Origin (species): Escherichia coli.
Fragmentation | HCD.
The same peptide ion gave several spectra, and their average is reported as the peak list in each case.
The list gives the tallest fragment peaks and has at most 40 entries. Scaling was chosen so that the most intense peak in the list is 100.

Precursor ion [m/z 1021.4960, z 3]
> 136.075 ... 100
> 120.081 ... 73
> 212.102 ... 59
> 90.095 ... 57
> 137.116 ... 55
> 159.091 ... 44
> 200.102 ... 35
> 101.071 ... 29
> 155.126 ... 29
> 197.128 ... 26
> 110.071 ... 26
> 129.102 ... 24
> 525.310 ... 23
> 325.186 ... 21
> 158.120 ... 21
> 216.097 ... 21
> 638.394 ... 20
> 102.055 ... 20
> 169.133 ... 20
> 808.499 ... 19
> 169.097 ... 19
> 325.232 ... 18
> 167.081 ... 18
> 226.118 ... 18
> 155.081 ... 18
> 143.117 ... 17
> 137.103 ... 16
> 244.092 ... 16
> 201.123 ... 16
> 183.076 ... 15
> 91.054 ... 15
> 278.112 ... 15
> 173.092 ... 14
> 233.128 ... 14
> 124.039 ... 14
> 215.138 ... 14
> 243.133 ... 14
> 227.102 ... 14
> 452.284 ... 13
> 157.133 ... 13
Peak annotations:
- 129.102: y(1)-18
- 102.055: immonium E
- 136.075: immonium Y
Best candidate: M(ox)NT(cam)AVGDEGGYAPNLGSNAE(cam)ALAVIAEAVK - long shot, 15%; M(ox)NT(cam)AVGDEGGYAPNLGSNAEALAVIAE(cam)AVK - long shot, 15%; M(ox)NT(cam)AVGDE(cam)GGYAPNLGSNAEALAVIAEAVK - long shot, 15%; M(ox)NT(cam)AVGD(cam)EGGYAPNLGSNAEALAVIAEAVK - long shot, 15%; other - toss-up, 40%
Positional isomers that this scan does not fully resolve.